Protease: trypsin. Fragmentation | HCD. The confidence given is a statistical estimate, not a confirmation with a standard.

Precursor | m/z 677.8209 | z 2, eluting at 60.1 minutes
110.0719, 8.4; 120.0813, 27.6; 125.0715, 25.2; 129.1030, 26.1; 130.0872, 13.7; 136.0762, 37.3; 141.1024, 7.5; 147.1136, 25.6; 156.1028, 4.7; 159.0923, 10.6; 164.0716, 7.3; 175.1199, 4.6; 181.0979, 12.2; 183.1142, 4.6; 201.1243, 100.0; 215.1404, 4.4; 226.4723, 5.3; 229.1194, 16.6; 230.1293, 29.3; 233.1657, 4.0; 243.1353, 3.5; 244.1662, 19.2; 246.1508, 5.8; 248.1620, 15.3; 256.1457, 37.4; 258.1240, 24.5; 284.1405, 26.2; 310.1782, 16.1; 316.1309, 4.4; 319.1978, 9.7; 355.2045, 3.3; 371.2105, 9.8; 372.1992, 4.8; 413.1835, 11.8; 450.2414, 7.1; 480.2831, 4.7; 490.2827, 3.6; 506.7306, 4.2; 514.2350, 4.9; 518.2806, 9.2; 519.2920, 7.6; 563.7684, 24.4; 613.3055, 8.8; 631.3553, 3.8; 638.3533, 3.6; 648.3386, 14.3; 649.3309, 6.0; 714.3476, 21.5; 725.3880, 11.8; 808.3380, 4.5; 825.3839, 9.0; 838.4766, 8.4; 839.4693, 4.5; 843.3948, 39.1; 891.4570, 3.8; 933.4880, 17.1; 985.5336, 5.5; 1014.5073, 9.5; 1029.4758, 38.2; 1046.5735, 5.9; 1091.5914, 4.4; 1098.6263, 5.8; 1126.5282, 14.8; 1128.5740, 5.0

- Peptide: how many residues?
  The peptide is 11 residues long.

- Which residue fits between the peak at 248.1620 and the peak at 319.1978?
  Measured gap 71.0358 versus residue mass 71.0371: a match to alanine (A).

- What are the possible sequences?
  DIPWETYMATK (prob. 99%)

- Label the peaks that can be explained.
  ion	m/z
a2	201.1243
y7	843.3948
y8	1029.4758
int(PW-CO)	256.1457
immonium Y	136.0762
int(PW)	284.1405
y1-H2O	129.1030
y1	147.1136
y9++	563.7684
y6	714.3476
b2	229.1194
y2	248.1620
y9	1126.5282
y1-NH3	130.0872
int(PWE)	413.1835
immonium W	159.0923
y3	319.1978
y7-H2O	825.3839
y5	613.3055
y4	450.2414
int(PWET)	514.2350
int(PWETYM)	808.3380
int(WE)	316.1309
y8-NH3++	506.7306

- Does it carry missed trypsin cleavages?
  None.

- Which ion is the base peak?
  m/z 201.1243 is a2: the first 2 residues (DI), charge 1+, minus CO.

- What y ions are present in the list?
  y1, y2, y3, y4, y5, y6, y7, y8 and y9.

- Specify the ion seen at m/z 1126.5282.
  m/z 1126.5282 is due to y9, that is, the last 9 residues (PWETYMATK), charge 1+.